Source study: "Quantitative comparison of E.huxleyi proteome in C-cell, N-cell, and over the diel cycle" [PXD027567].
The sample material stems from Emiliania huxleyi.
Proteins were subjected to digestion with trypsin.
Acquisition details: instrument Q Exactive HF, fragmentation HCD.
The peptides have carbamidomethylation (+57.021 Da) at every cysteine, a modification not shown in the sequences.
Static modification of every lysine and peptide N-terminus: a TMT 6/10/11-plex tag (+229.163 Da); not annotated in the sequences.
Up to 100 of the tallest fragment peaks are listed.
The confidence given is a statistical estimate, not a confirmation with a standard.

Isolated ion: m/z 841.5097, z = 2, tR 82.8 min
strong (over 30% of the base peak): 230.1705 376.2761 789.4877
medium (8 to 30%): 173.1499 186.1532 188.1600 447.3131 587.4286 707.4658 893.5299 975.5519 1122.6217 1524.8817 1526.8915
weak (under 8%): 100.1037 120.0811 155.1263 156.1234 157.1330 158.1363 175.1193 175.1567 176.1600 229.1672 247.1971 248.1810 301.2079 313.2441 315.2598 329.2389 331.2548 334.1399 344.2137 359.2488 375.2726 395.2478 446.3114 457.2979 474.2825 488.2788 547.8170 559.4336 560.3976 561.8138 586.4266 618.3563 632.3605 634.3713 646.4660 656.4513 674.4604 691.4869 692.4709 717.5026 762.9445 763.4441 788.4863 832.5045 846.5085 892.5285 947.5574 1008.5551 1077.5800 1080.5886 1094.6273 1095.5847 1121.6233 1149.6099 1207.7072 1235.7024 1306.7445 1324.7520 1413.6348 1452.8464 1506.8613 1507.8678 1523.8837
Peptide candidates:
1. KSDGEFLAK | almost certain
Calculated monoisotopic mass: 1681.0019 Da
Precursor mass error: +1.7 ppm
Explained intensity: 69%
Bond coverage: 8 of 8
Annotation:
120.0811  F immonium
230.1705  intact tag
334.1399  internal GEF
359.2488  y1-17
376.2761  y1
447.3131  y2
488.2788  b5^2
559.4336  a1
560.3976  y3
561.8138  b6^2
587.4286  b1
618.3563  b7^2
646.4660  a2
656.4513  b2-18
674.4604  b2
707.4658  y4
789.4877  b3
832.5045  prec-18^2
846.5085  b4
893.5299  y6
947.5574  a5
975.5519  b5
1008.5551  y7
1077.5800  y8-18
1094.6273  a6
1095.5847  y8
1122.6217  b6
1207.7072  a7
1235.7024  b7
1306.7445  b8